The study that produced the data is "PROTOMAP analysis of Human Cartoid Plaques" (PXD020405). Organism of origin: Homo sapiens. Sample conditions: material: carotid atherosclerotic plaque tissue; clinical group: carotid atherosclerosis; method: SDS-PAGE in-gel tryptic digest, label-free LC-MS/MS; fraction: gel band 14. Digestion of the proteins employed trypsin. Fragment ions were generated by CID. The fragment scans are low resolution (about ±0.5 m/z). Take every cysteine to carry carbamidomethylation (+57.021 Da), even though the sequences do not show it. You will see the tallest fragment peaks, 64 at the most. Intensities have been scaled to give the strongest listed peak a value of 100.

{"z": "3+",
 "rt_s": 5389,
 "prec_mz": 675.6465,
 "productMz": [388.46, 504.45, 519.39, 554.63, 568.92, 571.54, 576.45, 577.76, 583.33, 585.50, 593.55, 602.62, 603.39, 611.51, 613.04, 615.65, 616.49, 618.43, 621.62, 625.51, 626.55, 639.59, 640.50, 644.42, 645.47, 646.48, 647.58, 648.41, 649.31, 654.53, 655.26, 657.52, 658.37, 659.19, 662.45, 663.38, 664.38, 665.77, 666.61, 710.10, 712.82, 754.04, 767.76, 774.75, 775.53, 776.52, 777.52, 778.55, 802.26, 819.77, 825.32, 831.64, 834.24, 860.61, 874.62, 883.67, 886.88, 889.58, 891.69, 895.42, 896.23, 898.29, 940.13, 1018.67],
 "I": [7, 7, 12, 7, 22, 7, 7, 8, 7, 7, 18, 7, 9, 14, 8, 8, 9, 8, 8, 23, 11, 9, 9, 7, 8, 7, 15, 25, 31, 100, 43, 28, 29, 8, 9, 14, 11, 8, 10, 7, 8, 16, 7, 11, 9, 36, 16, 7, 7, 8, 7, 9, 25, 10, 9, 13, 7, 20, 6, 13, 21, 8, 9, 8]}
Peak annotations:
| m/z | ion |
|---|---|
| 388.46 | y3 |
| 519.39 | y4 |
| 648.41 | y5 |
| 776.52 | y6 |
| 889.58 | y7 |
| 1018.67 | y8 |
| 583.33 | y9++ |
| 647.58 | y10++ |
| 834.24 | y13++ |
| 898.29 | y14++ |
| 603.39 | b5 |
| 860.61 | b7 |
| 504.45 | b8++ |
| 568.92 | b9++ |
| 625.51 | b10++ |
| 754.04 | b12++ |
| 819.77 | b13++ |
| 883.67 | b14++ |
| 940.13 | b15++ |
| 616.49 | b10-H2O++ |
| 874.62 | b14-H2O++ |
| 777.52 | y6 13C |
Top hit: [+27.9949]-AMKDEEKM[+15.9949]ELQEMQLK (40%) / [+27.9949]-AMKDEEKM[+15.9949]EIQEMQLK (40%) / another sequence or form (20%)
Measured neutral mass: 2023.918 Da